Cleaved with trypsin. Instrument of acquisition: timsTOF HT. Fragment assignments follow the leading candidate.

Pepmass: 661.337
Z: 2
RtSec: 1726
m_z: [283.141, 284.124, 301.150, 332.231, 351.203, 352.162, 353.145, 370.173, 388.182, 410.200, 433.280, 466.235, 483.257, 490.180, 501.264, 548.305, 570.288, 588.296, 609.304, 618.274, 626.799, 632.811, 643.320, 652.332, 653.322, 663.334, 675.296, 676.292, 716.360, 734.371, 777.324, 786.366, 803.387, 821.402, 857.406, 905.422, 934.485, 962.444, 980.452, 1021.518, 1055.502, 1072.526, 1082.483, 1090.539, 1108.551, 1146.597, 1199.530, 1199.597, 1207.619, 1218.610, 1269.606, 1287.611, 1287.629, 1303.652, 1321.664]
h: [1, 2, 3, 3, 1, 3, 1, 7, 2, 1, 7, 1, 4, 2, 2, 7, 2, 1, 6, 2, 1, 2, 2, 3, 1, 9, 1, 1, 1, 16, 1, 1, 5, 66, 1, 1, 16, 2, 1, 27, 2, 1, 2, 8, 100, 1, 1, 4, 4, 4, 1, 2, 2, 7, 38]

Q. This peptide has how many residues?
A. Its length is 13 residues.

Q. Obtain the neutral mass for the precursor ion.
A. (m/z − 1.00728) × 2 = 1320.659 Da.

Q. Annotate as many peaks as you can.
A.
m/z 1108.551: y11
m/z 821.402: y8
m/z 1321.664: prec
m/z 1021.518: y10
m/z 934.485: y9
m/z 734.371: y7
m/z 663.334: y6
m/z 1090.539: y11-H2O
m/z 370.173: b4-H2O
m/z 433.280: y4
m/z 548.305: y5
m/z 803.387: y8-H2O
m/z 1207.619: y12
m/z 483.257: b5-H2O
m/z 301.150: b3
m/z 652.332: prec-H2O^2
m/z 332.231: y3
m/z 388.182: b4
m/z 501.264: b5
m/z 284.124: b3-NH3
m/z 570.288: b6-H2O
m/z 588.296: b6
m/z 283.141: b3-H2O
m/z 716.360: y7-H2O

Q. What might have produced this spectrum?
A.
1) NVSSISADDTKGK (confidence 0.99)